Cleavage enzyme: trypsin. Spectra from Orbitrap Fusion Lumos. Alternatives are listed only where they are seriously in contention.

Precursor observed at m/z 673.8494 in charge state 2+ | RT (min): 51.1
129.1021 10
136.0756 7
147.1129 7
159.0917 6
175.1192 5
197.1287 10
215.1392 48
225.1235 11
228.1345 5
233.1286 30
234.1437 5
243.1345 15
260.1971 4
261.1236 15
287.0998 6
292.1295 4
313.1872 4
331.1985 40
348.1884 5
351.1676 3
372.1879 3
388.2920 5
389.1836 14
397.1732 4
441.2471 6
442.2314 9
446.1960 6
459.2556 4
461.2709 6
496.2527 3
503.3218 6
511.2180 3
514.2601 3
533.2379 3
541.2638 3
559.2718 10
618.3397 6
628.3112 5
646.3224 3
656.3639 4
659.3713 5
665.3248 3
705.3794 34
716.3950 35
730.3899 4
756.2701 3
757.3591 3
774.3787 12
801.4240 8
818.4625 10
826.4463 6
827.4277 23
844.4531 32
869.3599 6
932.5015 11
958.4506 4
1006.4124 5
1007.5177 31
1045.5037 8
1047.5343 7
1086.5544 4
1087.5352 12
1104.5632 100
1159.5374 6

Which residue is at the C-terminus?
Residue: lysine (K).

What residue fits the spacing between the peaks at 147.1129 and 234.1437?
The two peaks differ by 87.0308; this matches serine (S), residue mass 87.0320.

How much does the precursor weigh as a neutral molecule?
Multiplying (m/z − 1.00728) by 2 gives a neutral mass of 1345.684 Da.

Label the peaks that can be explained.
129.1021 y1-H2O, 136.0756 immonium Y, 147.1129 y1, 215.1392 a2, 225.1235 b2-H2O, 233.1286 internal PY-CO, 234.1437 y2, 243.1345 b2, 261.1236 internal PY, 292.1295 internal YQ, 313.1872 y3-H2O, 331.1985 y3, 389.1836 internal PYQ, 441.2471 y4-H2O, 442.2314 y4-NH3, 459.2556 y4, 533.2379 internal PYQGS, 646.3224 internal PYQGSI, 659.3713 y6, 716.3950 y7, 757.3591 b7-H2O, 826.4463 y8-H2O, 827.4277 y8-NH3, 844.4531 y8, 1007.5177 y9, 1086.5544 y10-H2O, 1087.5352 y10-NH3, 1104.5632 y10

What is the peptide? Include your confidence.
LEPYQGSIQPSK
Posterior probability: 0.99

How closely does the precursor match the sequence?
Compared with the calculated m/z (673.8512), the error amounts to -2.6 ppm.

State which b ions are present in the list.
b2.

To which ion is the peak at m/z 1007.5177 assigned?
m/z 1007.5177 corresponds to y9, i.e. the last 9 residues (YQGSIQPSK), charge 1+.